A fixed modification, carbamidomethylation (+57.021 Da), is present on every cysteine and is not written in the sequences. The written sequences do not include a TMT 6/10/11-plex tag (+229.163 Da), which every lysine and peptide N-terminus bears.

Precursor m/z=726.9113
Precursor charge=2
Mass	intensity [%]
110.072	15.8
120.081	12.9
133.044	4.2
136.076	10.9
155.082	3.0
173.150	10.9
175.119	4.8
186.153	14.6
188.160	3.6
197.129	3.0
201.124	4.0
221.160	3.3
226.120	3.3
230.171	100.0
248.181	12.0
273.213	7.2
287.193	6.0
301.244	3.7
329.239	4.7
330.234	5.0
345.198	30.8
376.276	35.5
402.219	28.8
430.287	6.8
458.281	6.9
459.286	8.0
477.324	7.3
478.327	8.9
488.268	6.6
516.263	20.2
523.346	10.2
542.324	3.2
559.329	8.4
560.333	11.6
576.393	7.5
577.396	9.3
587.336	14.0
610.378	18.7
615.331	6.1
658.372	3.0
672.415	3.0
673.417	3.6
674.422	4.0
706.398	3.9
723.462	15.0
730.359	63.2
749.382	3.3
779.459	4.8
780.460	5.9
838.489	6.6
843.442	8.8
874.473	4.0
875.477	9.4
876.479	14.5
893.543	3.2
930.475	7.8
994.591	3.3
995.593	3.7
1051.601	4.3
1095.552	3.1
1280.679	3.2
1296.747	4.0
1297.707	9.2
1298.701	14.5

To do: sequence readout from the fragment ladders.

Precursor record: m/z 726.9113 | charge 2+ | neutral mass 1451.808 Da.

With water plus a proton (19.018) as the starting point, the y ladder from the C-terminus reads:
y1 376.276: +357.258 = K(+229.16)
y2 523.346: +147.070 = F
y3 610.378: +87.032 = S
y4 723.462: +113.084 = L/I
y5 838.489: +115.027 = perhaps D
y7 1051.601: +213.112 = possibly G + R, or N + V (order not shown)
Gap between the last y ion and the whole peptide (MH+): 401.21 = possibly D + G, after taking off the terminal +229.16 (order not shown)

b fragments, read from the N-terminus, starting with one proton (1.007):
b1 287.193: +286.186 = G with the terminal +229.16
b2 402.219: +115.026 = D
b3 516.263: +114.044 = N
b4 615.331: +99.068 = V
b5 730.359: +115.028 = perhaps D
b6 843.442: +113.083 = L/I
b7 930.475: +87.033 = S
How far from the last b ion to MH+ minus water? 504.33 = possibly F + K(+229.16) (order not shown)

These singly charged ions give only part of the sequence: GDNV<115.028>LSFK. Each L may be isoleucine.

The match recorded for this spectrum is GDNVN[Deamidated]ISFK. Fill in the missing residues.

N[Deamidated] accounts for the 115.028 gap (calc. 115.027).
Total: 1451.803 Da calculated, 1451.808 Da from the precursor.

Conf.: 0.99
Fragment ions:
- intact tag, 230.171
- b5, 730.359
- y1, 376.276
- b2, 402.219
- b3, 516.263
- y3, 610.378
- y4, 723.462
- a4, 587.336
- imm(F), 120.081
- y2, 523.346
- b6, 843.442
- b7, 930.475
- a3, 488.268
- y5, 838.489
- b4, 615.331
- b1, 287.193
- y7, 1051.601